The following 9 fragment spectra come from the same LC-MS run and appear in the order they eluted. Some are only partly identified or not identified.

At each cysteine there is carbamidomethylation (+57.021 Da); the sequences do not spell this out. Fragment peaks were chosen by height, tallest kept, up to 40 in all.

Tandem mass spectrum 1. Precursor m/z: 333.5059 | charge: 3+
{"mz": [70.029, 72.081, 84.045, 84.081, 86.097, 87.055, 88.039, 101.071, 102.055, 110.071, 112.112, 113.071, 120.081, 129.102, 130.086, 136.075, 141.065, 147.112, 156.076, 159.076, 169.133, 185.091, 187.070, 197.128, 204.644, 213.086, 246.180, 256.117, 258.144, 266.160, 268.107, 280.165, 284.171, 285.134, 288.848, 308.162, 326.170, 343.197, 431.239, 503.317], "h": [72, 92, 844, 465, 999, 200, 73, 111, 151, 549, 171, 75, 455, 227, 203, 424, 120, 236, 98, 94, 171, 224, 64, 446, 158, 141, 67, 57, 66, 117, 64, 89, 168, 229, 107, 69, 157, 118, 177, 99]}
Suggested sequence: [Delta:H(2)C(2)]-LGEQNFHK (prob. 85%); or something unlisted (prob. 15%)
Precursor error: -2.3 ppm
Matched intensity: 75%
Organism: Mus musculus
Assigned peaks: 84.045 is imm(E-H2O), 84.081 is imm(K-NH3), 86.097 is imm(L/I), 87.055 is imm(N), 101.071 is imm(Q), 102.055 is imm(E), 110.071 is imm(H), 112.112 is a1, 120.081 is imm(F), 129.102 is y1-H2O, 130.086 is y1-NH3, 147.112 is y1, 159.076 is internal GE-CO, 169.133 is a2, 187.070 is internal GE, 197.128 is b2, 266.160 is y2-H2O, 284.171 is y2, 285.134 is internal FH, 308.162 is b3-H2O, 326.170 is b3, 431.239 is y3

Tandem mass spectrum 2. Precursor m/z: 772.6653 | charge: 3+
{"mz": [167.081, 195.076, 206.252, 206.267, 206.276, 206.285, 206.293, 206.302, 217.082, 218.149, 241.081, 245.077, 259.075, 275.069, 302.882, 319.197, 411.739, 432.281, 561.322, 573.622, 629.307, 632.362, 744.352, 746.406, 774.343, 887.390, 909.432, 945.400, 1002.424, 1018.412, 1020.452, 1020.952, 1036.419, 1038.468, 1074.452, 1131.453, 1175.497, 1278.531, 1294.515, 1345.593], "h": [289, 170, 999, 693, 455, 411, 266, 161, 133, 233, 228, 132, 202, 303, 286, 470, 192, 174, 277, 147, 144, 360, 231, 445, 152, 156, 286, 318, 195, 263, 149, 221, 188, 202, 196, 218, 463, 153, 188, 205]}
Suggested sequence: EM[Oxidation]TERLEDEEEM[Dioxidation]NAELTAK (prob. 90%)
Precursor error: -1.7 ppm
Matched intensity: 34%
Assigned peaks: 218.149 is y2, 259.075 is b2-H2O, 319.197 is y3, 432.281 is y4, 561.322 is y5, 632.362 is y6, 746.406 is y7, 887.390 is b7-H2O, 909.432 is y8, 1002.424 is b8-H2O, 1020.452 is y17^2, 1020.952 is y17^2 isotope, 1038.468 is y9, 1131.453 is b9-H2O, 1278.531 is b10

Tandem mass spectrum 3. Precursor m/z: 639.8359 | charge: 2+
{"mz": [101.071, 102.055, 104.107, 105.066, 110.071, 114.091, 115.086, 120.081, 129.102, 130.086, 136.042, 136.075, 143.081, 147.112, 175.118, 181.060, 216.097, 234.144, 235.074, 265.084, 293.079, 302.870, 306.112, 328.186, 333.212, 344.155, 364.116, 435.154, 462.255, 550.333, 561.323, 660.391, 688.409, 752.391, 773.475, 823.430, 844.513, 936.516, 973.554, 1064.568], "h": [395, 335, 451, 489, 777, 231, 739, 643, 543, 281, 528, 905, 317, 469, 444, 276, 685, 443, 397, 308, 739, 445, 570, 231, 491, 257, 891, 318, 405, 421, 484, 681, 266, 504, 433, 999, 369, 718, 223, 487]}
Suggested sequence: AAM[Dioxidation]EALVVEVSK (prob. 90%)
Precursor error: +2.8 ppm
Matched intensity: 42%
Organism: Mus musculus
Assigned peaks: 102.055 is imm(E), 115.086 is a2, 129.102 is y1-H2O, 130.086 is y1-NH3, 143.081 is b2, 147.112 is y1, 234.144 is y2, 306.112 is b3, 328.186 is internal VVE, 333.212 is y3, 364.116 is internal AM[Dioxidation]E, 435.154 is b4, 462.255 is y4, 561.323 is y5, 660.391 is y6, 773.475 is y7, 844.513 is y8, 973.554 is y9

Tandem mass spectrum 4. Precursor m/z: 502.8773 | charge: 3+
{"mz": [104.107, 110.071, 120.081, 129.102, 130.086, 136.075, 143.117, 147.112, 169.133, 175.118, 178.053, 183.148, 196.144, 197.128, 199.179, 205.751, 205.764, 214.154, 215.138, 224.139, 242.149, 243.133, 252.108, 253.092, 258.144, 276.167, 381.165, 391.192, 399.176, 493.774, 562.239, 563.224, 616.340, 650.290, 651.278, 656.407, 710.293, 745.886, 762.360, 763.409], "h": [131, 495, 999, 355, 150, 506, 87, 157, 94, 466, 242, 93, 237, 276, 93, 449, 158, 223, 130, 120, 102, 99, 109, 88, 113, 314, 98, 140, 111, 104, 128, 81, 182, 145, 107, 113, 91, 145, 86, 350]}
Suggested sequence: HNFYFM[Oxidation]EMN[Deamidated]TR (prob. 90%)
Precursor error: +2.2 ppm
Matched intensity: 43%
Organism: Mus musculus
Assigned peaks: 110.071 is imm(H), 120.081 is imm(F), 136.075 is imm(Y), 175.118 is y1, 252.108 is b2, 276.167 is y2, 381.165 is b3-H2O, 391.192 is y3, 399.176 is b3, 562.239 is b4, 651.278 is y5

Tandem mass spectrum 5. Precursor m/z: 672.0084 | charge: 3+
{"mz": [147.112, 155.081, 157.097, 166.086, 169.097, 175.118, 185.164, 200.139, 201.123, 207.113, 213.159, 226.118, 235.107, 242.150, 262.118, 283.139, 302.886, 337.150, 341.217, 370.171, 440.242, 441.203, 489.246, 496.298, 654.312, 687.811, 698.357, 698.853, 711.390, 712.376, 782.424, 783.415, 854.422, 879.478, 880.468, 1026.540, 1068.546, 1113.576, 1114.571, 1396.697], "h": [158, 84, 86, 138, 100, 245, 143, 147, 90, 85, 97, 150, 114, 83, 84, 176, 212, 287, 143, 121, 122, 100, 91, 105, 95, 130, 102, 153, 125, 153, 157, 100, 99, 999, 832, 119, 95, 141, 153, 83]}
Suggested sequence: VGLNFSPGQ[Deamidated]SFPASQAHLR (prob. 35%); or something unlisted (prob. 65%)
Assigned peaks: 157.097 is b2, 175.118 is y1, 440.242 is y8^2, 496.298 is y4, 698.853 is y13^2, 711.390 is y6, 782.424 is y7, 879.478 is y8, 1026.540 is y9, 1113.576 is y10, 1114.571 is y10 isotope, 1396.697 is y13

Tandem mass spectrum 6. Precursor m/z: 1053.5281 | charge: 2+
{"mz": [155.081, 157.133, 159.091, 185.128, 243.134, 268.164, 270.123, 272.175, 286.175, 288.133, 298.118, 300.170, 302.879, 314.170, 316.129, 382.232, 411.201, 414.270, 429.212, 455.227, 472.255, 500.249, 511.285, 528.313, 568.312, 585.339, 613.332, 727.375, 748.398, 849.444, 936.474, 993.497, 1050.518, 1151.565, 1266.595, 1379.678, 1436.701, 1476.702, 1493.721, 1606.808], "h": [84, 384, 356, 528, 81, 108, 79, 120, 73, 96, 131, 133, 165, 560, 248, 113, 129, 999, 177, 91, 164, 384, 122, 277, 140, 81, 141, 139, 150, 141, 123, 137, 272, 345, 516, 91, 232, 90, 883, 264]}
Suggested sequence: none found

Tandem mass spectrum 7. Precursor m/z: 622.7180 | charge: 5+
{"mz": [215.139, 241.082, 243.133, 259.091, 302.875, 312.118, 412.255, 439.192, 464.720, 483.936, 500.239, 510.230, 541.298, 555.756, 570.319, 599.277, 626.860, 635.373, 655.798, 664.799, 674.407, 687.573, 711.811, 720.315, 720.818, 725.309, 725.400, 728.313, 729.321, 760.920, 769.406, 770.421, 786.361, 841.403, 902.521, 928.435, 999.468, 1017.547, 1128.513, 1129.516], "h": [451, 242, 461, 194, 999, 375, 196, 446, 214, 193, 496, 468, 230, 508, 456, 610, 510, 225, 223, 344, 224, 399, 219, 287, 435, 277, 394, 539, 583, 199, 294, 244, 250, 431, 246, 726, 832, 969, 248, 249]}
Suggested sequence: [Carbamyl]-KQLEVEKLELQSALEEAEASLEHEEGK (prob. 25%); or something unlisted (prob. 75%)
Assigned peaks: 215.139 is internal LE-CO, 241.082 is internal EE-H2O, 243.133 is internal LE, 259.091 is internal EE, 464.720 is y8^2, 500.239 is y9^2, 555.756 is y10-H2O^2, 599.277 is y5, 655.798 is y12-H2O^2, 664.799 is y12^2, 720.315 is y13-H2O^2, 720.818 is y13-H2O^2 isotope, 728.313 is y6, 729.321 is y13^2, 770.421 is b13^2, 841.403 is y7, 928.435 is y8, 999.468 is y9, 1128.513 is y10, 1129.516 is y10 isotope

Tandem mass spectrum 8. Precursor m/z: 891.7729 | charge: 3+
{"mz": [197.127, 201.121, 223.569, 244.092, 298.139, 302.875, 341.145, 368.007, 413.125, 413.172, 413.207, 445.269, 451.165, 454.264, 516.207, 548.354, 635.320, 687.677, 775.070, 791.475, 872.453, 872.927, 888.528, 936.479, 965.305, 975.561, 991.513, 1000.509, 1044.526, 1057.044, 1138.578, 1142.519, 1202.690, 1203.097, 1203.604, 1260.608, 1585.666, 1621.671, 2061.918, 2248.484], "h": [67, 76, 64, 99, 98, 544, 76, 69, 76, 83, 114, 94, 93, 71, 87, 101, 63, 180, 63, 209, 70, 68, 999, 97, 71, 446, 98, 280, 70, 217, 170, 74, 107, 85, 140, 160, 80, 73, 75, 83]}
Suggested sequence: GPNEYIQEIEFENLSPGSVIIFR + a sodium ion in place of a proton (+21.982 Da) (site open) (prob. 90%)
Organism: Mus musculus
Assigned peaks: 201.121 is internal LS, 244.092 is internal NE, 341.145 is internal PNE, 454.264 is internal PGSVI, 548.354 is y4, 791.475 is y7, 888.528 is y8, 936.479 is y16^2, 975.561 is y9, 991.513 is y17-H2O^2, 1000.509 is y17^2, 1057.044 is y18^2, 1138.578 is y19^2, 1202.690 is y11, 1203.097 is y20^2, 1203.604 is y20^2 isotope, 1585.666 is b13

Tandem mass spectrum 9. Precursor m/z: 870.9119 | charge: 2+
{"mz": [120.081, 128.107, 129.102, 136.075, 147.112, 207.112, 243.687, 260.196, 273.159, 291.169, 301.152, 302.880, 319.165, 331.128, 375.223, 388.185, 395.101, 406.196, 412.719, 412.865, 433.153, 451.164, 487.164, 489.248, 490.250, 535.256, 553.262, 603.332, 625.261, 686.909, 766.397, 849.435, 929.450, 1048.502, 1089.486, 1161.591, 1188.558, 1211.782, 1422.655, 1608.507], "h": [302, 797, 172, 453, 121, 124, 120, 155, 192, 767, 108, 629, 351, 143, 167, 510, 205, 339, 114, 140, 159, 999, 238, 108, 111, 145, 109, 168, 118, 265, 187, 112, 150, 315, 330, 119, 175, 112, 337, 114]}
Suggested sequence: [Acetyl]-LYSFVCYYLDDLK (prob. 80%); or something unlisted (prob. 20%)
Assigned peaks: 120.081 is imm(F), 128.107 is a1, 129.102 is y1-H2O, 136.075 is imm(Y), 147.112 is y1, 260.196 is y2, 291.169 is a2, 301.152 is b2-H2O, 319.165 is b2, 375.223 is y3, 388.185 is b3-H2O, 406.196 is b3, 487.164 is internal CYY, 490.250 is y4, 535.256 is b4-H2O, 553.262 is b4, 603.332 is y5, 766.397 is y6, 929.450 is y7, 1089.486 is y8, 1188.558 is y9, 1422.655 is y11

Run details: Organism of origin: Mus musculus. Experimental condition: treatment: anti-MCCA antibody pull-down. Digestion protease: trypsin. Spectra were acquired by HCD fragmentation; the instrument was Q Exactive.